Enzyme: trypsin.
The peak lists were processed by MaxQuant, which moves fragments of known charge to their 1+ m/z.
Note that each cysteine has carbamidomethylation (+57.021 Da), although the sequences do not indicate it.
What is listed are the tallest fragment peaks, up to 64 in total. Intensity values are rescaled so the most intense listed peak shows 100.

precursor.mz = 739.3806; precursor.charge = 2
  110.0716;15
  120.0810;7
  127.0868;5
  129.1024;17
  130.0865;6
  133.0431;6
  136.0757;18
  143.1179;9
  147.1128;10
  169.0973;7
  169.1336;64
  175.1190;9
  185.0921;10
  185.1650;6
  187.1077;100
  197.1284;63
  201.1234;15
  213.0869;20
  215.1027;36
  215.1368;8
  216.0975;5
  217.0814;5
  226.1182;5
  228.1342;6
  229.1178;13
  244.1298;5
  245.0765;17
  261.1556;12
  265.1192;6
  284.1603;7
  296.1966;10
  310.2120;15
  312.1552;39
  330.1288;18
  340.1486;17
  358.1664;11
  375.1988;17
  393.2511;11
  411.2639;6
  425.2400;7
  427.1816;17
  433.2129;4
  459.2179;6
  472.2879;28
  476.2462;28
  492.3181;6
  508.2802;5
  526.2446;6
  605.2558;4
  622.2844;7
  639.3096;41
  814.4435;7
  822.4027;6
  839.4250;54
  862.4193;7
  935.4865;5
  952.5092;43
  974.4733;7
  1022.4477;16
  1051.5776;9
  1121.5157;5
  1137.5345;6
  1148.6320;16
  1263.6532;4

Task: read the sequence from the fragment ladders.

With a charge of 2+, the precursor at m/z 739.3806 amounts to 1476.747 Da as a neutral molecule.

y series, C-terminal end first, starting from the mass of water plus a proton (19.018):
y1 147.1128: +128.0950 = K
y2 261.1556: +114.0428 = N
y3 375.1988: +114.0432 = N
y4 476.2462: +101.0474 = T
y5 639.3096: +163.0634 = Y
y7 839.4250: +200.1154 = a gap consistent with L/I + S, or T + V
y8 952.5092: +113.0842 = L/I
y9 1051.5776: +99.0684 = V
y10 1148.6320: +97.0544 = P
y11 1263.6532: +115.0212 = D
Spacing between the final y ion and MH+: 214.10 = a gap consistent with D + V

b ladder from the N-terminus, baseline proton = 1.007:
b2 215.1027: +214.0954 = a gap consistent with D + V
b3 330.1288: +115.0261 = D
b4 427.1816: +97.0528 = P

Partial sequence: [gap 214.0954]DPVL[gap 200.1154]YTNNK. Each L may be isoleucine.

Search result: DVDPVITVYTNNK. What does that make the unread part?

DV accounts for the 214.0954 gap (calc. 214.095).
TV accounts for the 200.1154 gap (calc. 200.116).
Whole peptide: calculated 1476.746 Da, measured 1476.747.

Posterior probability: 0.99
Explained peaks: 147.1128 (y1 +K); 261.1556 (y2 +N); 375.1988 (y3 +N); 476.2462 (y4 +T); 639.3096 (y5 +Y); 839.4250 (y7 +TV); 952.5092 (y8 +I); 1051.5776 (y9 +V); 1148.6320 (y10 +P); 1263.6532 (y11 +D); 215.1027 (b2 +DV); 330.1288 (b3 +D); 427.1816 (b4 +P); 129.1024 (y1-H2O); 130.0865 (y1-NH3); 244.1298 (y2-NH3); 459.2179 (y4-NH3); 622.2844 (y5-NH3); 822.4027 (y7-NH3); 935.4865 (y8-NH3); 187.1077 (a2); 169.1336 (PV-CO internal); 185.0921 (DP-CO internal); 197.1284 (PV internal); 201.1234 (TV internal); 213.0869 (DP internal); 215.1368 (IT internal); 216.0975 (TN internal); 265.1192 (YT internal); 310.2120 (PVI internal); 312.1552 (VDP internal); 425.2400 (DPVI internal); 136.0757 (immonium Y)